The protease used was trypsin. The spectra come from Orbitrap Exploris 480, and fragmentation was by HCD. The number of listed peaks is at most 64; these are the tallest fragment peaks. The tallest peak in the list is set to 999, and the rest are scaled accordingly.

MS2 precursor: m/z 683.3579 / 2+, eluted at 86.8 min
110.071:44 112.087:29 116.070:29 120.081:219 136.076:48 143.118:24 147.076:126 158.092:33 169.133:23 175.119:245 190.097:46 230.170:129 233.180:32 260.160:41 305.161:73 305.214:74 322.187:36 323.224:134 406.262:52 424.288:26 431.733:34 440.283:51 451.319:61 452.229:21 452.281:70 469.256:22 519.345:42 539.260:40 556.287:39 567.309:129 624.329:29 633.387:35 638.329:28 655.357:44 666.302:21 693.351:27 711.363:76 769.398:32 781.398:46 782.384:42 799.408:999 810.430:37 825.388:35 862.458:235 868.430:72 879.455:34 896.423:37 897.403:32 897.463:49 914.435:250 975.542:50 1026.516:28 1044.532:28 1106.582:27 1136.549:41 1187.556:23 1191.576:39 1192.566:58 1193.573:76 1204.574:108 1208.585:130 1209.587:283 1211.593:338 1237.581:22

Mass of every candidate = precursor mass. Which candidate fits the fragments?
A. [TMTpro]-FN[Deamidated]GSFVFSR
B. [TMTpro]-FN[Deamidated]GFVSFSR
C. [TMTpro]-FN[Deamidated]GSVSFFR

Candidate C, [TMTpro]-FN[Deamidated]GSVSFFR. How many b and y ions match? 8 for A, 6 for B and 14 for C.

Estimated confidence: 99%
Peaks accounted for: 175.119 [y1 +R], 322.187 [y2 +F], 469.256 [y3 +F], 556.287 [y4 +S], 655.357 [y5 +V], 799.408 [y7 +GS], 914.435 [y8 +N[Deamidated]], 452.281 [b1 +[TMTpro]-F], 567.309 [b2 +N[Deamidated]], 624.329 [b3 +G], 711.363 [b4 +S], 810.430 [b5 +V], 897.463 [b6 +S], 1044.532 [b7 +F], 158.092 [y1-NH3], 305.161 [y2-NH3], 452.229 [y3-NH3], 539.260 [y4-NH3], 638.329 [y5-NH3], 781.398 [y7-H2O], 782.384 [y7-NH3], 896.423 [y8-H2O], 897.403 [y8-NH3], 693.351 [b4-H2O], 879.455 [b6-H2O], 1026.516 [b7-H2O], 424.288 [a1], 112.087 [imm. R-NH3], 120.081 [imm. F], 305.214 [cleaved tag]